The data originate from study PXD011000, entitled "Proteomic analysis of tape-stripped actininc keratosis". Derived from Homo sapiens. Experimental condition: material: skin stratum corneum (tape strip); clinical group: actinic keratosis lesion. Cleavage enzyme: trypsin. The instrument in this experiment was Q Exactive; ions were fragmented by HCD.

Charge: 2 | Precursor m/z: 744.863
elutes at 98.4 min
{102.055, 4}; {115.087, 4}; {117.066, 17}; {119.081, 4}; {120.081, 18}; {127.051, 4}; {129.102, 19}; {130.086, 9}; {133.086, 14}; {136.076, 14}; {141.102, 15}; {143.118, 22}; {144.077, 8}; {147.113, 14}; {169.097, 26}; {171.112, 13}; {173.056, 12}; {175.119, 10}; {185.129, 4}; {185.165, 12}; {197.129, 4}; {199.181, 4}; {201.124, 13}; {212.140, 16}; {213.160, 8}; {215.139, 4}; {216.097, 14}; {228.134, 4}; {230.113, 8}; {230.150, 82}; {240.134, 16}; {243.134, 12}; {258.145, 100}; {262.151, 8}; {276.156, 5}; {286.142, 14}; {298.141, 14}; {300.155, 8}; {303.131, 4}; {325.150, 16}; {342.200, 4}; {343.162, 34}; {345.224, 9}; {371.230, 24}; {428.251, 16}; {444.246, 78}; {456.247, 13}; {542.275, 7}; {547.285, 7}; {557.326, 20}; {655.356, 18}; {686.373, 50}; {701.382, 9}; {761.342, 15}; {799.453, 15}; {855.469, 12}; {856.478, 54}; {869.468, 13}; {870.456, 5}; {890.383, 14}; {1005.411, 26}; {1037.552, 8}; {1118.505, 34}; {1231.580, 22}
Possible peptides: {"(cam)-SLIIDEGEDDLGR": 0.70}
Precursor neutral mass: 1487.711 Da
Matched peaks: 102.055 -> imm. E; 117.066 -> a(1); 175.119 -> y(1); 230.150 -> a(2); 240.134 -> b(2)-18; 258.145 -> b(2); 286.142 -> internal-DLG; 342.200 -> internal-IID; 345.224 -> y(3); 371.230 -> b(3); 761.342 -> y(7); 890.383 -> y(8); 1005.411 -> y(9); 1118.505 -> y(10); 1231.580 -> y(11)